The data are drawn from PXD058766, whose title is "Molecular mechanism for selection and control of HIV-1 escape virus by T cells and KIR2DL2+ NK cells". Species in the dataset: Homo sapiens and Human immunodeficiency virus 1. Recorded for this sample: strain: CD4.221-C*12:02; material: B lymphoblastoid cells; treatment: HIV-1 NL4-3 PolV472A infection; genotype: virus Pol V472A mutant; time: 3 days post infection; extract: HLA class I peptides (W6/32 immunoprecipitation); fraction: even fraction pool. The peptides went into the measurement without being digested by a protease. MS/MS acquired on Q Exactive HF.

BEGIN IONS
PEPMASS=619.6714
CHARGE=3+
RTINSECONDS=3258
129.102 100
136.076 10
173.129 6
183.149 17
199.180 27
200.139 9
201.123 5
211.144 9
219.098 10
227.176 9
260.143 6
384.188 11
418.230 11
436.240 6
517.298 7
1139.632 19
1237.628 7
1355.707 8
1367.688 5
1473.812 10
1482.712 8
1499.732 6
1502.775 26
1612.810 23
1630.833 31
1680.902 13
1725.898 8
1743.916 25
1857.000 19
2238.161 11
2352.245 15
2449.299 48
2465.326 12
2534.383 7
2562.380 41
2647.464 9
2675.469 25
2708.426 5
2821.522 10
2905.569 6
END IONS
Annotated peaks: {"199.180": "a2+", "227.176": "b2+", "384.188": "y3+", "1139.632": "y9+", "1237.628": "y10-NH3+", "1355.707": "y11+", "1473.812": "b12+", "1502.775": "y12+", "1612.810": "y13-H2O+", "1630.833": "y13+", "1725.898": "b14+", "1743.916": "y14+", "1857.000": "parent+"}
ID: LLQFTDKRFQPVHDL 0.99
Chemical formula: C86H133N23O23; Calculated monoisotopic mass: 1855.9945 Da; Precursor mass error: -1.1 ppm; Cleavages seen: 7 of 14; Neutral mass: 1855.992 Da; Stretches of unproven order: T5-D6, K7-V12, H13-D14